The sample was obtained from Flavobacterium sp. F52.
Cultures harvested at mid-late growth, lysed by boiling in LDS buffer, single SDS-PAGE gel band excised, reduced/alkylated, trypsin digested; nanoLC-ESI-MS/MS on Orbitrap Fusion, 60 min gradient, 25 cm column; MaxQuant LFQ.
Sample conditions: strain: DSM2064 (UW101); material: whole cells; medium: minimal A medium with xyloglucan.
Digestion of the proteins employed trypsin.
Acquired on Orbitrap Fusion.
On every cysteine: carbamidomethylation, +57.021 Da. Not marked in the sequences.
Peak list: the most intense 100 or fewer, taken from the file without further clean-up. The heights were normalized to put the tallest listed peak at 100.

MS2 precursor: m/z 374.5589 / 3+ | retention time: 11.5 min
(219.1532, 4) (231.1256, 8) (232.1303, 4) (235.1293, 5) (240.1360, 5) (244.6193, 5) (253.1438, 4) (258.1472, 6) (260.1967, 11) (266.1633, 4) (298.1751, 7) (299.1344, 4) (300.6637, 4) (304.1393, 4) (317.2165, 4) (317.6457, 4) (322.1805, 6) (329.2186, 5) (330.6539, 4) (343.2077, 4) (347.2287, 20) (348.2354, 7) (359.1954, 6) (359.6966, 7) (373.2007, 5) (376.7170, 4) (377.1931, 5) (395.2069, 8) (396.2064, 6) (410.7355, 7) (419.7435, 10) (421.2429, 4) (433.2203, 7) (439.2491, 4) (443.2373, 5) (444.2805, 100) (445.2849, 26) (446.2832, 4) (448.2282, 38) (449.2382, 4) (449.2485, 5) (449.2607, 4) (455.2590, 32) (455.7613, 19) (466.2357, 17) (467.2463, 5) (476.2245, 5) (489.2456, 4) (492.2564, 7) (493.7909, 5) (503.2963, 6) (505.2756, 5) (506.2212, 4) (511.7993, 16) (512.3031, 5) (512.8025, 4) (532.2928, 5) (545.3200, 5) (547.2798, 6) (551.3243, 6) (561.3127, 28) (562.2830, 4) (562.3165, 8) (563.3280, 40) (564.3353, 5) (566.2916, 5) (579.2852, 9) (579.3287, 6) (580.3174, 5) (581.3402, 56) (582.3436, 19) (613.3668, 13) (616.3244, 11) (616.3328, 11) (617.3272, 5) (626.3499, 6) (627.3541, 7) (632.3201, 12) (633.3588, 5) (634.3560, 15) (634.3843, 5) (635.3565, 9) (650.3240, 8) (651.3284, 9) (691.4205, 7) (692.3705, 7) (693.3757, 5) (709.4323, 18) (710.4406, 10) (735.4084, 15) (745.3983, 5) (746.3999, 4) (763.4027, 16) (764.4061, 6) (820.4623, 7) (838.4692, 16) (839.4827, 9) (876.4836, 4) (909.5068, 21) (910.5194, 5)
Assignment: VLAEKHPSIK
Confidence: 99%
Other contenders: -
Elemental formula: C51H88N14O14; Calculated mass: 1120.6604 Da; Precursor error: -5.0 ppm; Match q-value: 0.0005; Neutral mass: 1120.655 Da; Order taken from the database: I9-K10
Peak annotations: 260.1967 -> y2, 298.1751 -> int PSI, 329.2186 -> y3-H2O, 347.2287 -> y3, 348.2354 -> y3 13C, 410.7355 -> y7-H2O^2, 419.7435 -> y7^2, 444.2805 -> y4, 445.2849 -> y4 13C, 455.2590 -> y8^2, 455.7613 -> y8^2 13C, 466.2357 -> int AEKH, 492.2564 -> int EKHP, 503.2963 -> y9-NH3^2, 511.7993 -> y9^2, 512.3031 -> y9^2 13C, 512.8025 -> y9^2 13C2, 563.3280 -> y5-H2O, 564.3353 -> y5-H2O 13C, 581.3402 -> y5, 582.3436 -> y5 13C, 691.4205 -> y6-H2O, 709.4323 -> y6, 710.4406 -> y6 13C, 820.4623 -> y7-H2O, 838.4692 -> y7, 909.5068 -> y8